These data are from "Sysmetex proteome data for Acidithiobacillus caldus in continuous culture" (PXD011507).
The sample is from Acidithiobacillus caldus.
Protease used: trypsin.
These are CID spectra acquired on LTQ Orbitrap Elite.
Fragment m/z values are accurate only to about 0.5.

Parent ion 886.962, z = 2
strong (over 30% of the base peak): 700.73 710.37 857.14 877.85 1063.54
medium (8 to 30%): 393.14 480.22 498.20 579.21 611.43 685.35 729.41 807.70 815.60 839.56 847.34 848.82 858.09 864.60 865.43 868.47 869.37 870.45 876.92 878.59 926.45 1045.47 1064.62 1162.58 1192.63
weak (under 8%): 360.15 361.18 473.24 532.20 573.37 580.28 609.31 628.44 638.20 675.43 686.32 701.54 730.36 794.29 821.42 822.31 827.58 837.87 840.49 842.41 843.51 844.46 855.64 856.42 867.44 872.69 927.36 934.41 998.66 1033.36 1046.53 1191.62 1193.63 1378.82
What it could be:
- (-17.03)-QVTWLVHSEPLSHTR (highly likely)
Elemental formula: C80H121N23O23
Intensity explained: 36%
Residues the ladder does not order: Q1-W4, E9-R15
Marked peaks:
| m/z | ion |
|---|---|
| 480.22 | b4-H2O |
| 498.20 | b4 |
| 611.43 | b5 |
| 710.37 | y6 or b6 |
| 821.42 | y7-H2O |
| 839.56 | y7 |
| 840.49 | y7 isotope |
| 847.34 | b7 |
| 877.85 | parent-H2O++ |
| 926.45 | y8 |
| 927.36 | y8 isotope |
| 934.41 | b8 |
| 1045.47 | b9-H2O or y9-H2O |
| 1063.54 | y9 |
| 1064.62 | y9 isotope |
| 1162.58 | y10 |